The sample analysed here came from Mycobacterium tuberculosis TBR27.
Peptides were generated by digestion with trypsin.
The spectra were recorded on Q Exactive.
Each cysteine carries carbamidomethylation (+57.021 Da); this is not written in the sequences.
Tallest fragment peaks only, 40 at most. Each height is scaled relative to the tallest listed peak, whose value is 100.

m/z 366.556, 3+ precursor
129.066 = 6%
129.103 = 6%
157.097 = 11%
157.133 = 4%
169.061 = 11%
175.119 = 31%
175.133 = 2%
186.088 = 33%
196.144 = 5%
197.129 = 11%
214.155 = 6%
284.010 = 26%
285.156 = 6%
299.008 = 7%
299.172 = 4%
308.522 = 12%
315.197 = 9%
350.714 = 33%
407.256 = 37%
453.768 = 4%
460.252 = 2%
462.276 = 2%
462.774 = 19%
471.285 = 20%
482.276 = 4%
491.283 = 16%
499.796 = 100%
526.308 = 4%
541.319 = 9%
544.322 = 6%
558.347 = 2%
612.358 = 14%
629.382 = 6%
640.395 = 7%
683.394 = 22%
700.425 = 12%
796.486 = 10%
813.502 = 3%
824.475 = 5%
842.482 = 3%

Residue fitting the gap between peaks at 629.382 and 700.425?
They sit 71.043 apart, and that matches alanine (A) (residue mass 71.037).

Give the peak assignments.
- 175.119: y1 +R
- 558.347: y4 +NIR
- 629.382: y5 +A
- 315.197: y5++
- 700.425: y6 +A
- 350.714: y6++
- 813.502: y7 +I
- 407.256: y7++
- 471.285: y8++ +Q
- 499.796: y9++ +G
- 157.097: b2 +VG
- 285.156: b3 +Q
- 462.276: b9++
- 541.319: y4-NH3
- 612.358: y5-NH3
- 683.394: y6-NH3
- 796.486: y7-NH3
- 462.774: y8-NH3++
- 491.283: y9-NH3++
- 129.103: a2
- 186.088: internal GQ
- 299.172: internal GQI

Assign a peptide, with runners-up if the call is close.
VGQIAANIRR, probability 99%